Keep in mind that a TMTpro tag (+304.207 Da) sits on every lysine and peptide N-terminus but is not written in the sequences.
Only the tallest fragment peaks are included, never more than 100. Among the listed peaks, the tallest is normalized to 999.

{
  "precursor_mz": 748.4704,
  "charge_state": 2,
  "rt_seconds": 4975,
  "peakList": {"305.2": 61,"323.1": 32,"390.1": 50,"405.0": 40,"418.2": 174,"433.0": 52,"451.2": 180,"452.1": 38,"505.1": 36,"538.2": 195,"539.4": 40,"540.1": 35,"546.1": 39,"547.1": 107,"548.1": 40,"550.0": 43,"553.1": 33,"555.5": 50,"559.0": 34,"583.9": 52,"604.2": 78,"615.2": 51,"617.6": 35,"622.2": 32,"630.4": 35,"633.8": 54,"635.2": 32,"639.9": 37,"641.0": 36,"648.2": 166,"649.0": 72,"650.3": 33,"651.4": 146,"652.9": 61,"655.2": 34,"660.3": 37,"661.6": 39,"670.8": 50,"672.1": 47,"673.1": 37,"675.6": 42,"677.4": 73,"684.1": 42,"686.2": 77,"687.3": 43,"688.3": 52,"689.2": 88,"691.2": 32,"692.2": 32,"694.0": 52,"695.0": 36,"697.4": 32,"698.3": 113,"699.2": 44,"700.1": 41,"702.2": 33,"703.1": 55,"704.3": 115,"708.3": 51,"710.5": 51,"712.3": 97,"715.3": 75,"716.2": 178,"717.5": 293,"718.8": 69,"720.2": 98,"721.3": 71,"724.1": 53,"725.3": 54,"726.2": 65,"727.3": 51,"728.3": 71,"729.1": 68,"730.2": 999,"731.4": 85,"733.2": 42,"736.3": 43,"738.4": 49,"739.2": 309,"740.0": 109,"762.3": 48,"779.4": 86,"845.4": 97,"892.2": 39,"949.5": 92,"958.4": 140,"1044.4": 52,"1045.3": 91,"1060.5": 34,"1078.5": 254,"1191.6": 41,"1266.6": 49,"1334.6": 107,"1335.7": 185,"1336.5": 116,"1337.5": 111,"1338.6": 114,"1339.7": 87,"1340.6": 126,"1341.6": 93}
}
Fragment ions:
- 451.2: y1
- 538.2: y2
- 651.4: y3
- 779.4: y4
- 949.5: y6
- 1078.5: y7
- 418.2: b1
- 547.1: b2
- 604.2: b3
- 717.5: b4
- 845.4: b5
- 958.4: b6
- 762.3: y4-NH3
- 1060.5: y7-H2O
- 739.2: p-H2O++
- 452.1: y1 M+1
- 539.4: y2 M+1
- 548.1: b2 M+1
First choice: IEGLQISK, 99%
Modified residues: only the fixed ones
Formula: C55[13C]14H120N12[15N]4O19
Calculated monoisotopic mass: 1494.9267 Da
Bond coverage: 7 of 7
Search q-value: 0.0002
Protein: Integrin alpha-4 (ITGA4, P13612)
Position in protein: 418-425
Organism: Homo sapiens
Measured neutral mass: 1494.926 Da
Stretches of unproven order: none

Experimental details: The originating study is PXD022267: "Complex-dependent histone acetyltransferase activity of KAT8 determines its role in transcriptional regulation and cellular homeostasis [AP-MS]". The sample material stems from Homo sapiens. Cleavage enzyme: trypsin. Fragmentation by CID; spectra measured on Orbitrap Fusion Lumos. Low-resolution MS/MS; allow 0.5 m/z on fragment masses.